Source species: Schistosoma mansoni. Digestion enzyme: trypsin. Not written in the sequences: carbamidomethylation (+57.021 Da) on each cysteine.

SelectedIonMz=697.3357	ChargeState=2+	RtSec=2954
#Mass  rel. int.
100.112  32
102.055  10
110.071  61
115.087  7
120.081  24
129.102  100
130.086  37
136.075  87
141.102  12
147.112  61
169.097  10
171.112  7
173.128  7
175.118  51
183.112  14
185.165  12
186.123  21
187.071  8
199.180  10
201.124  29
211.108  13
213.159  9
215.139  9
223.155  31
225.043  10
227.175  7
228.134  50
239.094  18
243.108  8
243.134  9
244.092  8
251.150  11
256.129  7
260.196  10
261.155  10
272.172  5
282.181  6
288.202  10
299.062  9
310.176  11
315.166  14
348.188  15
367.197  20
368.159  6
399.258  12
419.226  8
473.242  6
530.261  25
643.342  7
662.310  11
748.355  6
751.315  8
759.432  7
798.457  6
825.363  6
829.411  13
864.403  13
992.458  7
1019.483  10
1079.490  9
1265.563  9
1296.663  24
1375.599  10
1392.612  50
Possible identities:
#1 KGESYGEIYGYK (very high)
Mods: none | Theoretical neutral mass: 1392.6561 Da | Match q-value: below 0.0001 | From protein: Synapse formation protein (G4VSB8) | Position in protein: 87-98 | Taxon: Schistosoma mansoni | Residues whose order the peaks leave open: G6-E7
Peak assignments:
147.11,y1 +K
310.18,y2 +Y
367.20,y3 +G
530.26,y4 +Y
643.34,y5 +I
829.41,y7 +GE
992.46,y8 +Y
1079.49,y9 +S
1265.56,y11 +GE
186.12,b2 +KG
315.17,b3 +E
751.32,b7
864.40,b8 +I
129.10,y1-H2O
130.09,y1-NH3
169.10,b2-NH3
102.06,immonium E
136.08,immonium Y